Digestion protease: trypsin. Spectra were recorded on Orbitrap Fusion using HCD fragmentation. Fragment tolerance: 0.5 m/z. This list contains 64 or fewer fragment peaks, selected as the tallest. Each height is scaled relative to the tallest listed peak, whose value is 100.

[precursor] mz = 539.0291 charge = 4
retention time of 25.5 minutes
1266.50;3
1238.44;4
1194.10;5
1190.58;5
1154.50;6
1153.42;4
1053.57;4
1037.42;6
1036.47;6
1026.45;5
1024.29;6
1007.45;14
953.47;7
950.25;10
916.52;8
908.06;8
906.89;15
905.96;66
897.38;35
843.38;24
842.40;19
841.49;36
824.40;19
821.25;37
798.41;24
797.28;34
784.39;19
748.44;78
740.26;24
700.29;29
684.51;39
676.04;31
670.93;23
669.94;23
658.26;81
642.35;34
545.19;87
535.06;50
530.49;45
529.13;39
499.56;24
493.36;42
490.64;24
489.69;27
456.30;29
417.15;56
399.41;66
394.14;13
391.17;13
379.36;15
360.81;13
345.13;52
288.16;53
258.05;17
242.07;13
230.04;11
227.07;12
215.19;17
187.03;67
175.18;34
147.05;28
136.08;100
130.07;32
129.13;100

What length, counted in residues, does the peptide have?
18 residues long.

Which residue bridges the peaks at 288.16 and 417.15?
The gap comes to 128.99. The residue that fits is glutamate (E), residue mass 129.04.

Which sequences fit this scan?
KTLEDEARTHEGQIQEIR
Posterior probability: 0.99
Alternatives: none close

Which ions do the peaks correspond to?
y1 175.18, b2 230.04, y2 288.16, b7^2+ or y6^2+ 394.14, y3 417.15, y11^3+ 456.30, b13^3+ 499.56, y4 545.19, y5 658.26, b12^2+ 684.51, b13^2+ 748.44, y13^2+ 784.39, y14^2+ 841.49, y7 843.38, y15^2+ 905.96, y16-H2O^2+ 953.47, b9-H2O 1026.45